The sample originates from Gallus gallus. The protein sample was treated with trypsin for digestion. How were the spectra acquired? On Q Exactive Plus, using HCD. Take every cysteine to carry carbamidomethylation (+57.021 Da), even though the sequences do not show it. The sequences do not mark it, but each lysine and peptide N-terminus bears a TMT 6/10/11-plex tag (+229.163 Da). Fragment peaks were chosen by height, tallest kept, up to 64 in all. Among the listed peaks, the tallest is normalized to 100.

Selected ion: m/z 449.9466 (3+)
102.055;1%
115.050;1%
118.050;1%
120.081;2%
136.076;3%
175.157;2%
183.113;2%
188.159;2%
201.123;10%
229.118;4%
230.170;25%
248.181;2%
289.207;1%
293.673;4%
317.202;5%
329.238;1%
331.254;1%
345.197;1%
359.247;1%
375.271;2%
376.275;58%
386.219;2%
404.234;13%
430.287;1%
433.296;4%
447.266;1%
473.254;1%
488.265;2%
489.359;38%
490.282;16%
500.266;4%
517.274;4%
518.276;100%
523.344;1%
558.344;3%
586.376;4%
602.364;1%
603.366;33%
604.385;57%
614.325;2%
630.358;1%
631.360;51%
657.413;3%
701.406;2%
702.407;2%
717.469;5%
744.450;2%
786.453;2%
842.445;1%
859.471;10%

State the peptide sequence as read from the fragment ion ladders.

Precursor neutral mass is 1346.818 Da (m/z 449.9466, charge state 3+).

With water plus a proton (19.018) as the starting point, the y ladder from the C-terminus reads:
y1 376.275: +357.257 = K(+229.16)
y2 489.359: +113.084 = L/I
y3 604.385: +115.026 = D
y4 717.469: +113.084 = L/I
Gap from the last y ion to MH+: 630.36 = a gap, not read here

Reading from the N-terminal end, the b series starts at a proton (1.007):
b1 317.202: +316.195 = S with the terminal +229.16
b2 404.234: +87.032 = S
b3 518.276: +114.042 = N
b4 631.360: +113.084 = L/I
b5 744.450: +113.090 = L/I
b6 859.471: +115.021 = D
Gap between the last b ion and the whole peptide (MH+, less water): 470.34 = a mass that would fit K(+229.16) + L/I

The spectrum is assigned to SSNLLDLK, calculated mass 1346.818 Da. Telling L from I takes more than these masses.

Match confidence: very high
Matched peaks:
- 201.12: internal-LD-28
- 229.12: internal-LD
- 230.17: tag ion
- 289.21: a1
- 317.20: b1
- 359.25: y1-17
- 376.28: y1
- 386.22: b2-18
- 404.23: b2
- 489.36: y2
- 490.28: a3
- 500.27: b3-18
- 518.28: b3
- 586.38: y3-18
- 603.37: a4
- 604.39: y3
- 631.36: b4
- 717.47: y4
- 744.45: b5
- 842.45: b6-17
- 859.47: b6